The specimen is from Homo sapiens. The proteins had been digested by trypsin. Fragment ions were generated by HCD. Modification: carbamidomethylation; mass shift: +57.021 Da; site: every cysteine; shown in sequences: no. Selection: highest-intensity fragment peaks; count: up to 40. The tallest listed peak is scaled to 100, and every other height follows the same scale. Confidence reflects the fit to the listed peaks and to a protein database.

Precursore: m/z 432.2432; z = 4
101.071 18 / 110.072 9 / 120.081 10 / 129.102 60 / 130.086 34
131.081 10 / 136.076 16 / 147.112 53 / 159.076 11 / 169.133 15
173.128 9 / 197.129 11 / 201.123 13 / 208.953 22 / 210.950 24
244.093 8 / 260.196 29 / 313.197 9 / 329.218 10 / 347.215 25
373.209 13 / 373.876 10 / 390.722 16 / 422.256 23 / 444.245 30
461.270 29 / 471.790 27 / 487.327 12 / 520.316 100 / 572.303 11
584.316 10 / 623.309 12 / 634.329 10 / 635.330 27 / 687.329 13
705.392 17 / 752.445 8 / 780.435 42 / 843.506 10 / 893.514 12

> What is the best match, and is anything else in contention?
KSLDQDPVVRAQEIK (secure)

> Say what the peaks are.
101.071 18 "imm Q" / 110.072 9 "unassigned" / 120.081 10 "unassigned" / 129.102 60 "y1-H2O" / 130.086 34 "y1-NH3"
131.081 10 "unassigned" / 136.076 16 "unassigned" / 147.112 53 "y1" / 159.076 11 "unassigned" / 169.133 15 "int. PV-CO"
173.128 9 "int. SL-CO" / 197.129 11 "int. PV" / 201.123 13 "int. SL" / 208.953 22 "unassigned" / 210.950 24 "unassigned"
244.093 8 "int. DQ" / 260.196 29 "y2" / 313.197 9 "unassigned" / 329.218 10 "b3" / 347.215 25 "y9 3+"
373.209 13 "unassigned" / 373.876 10 "unassigned" / 390.722 16 "unassigned" / 422.256 23 "y7 2+" / 444.245 30 "b4"
461.270 29 "unassigned" / 471.790 27 "y8 2+" / 487.327 12 "unassigned" / 520.316 100 "y9 2+" / 572.303 11 "b5"
584.316 10 "unassigned" / 623.309 12 "unassigned" / 634.329 10 "unassigned" / 635.330 27 "unassigned" / 687.329 13 "b6"
705.392 17 "unassigned" / 752.445 8 "unassigned" / 780.435 42 "unassigned" / 843.506 10 "y7" / 893.514 12 "unassigned"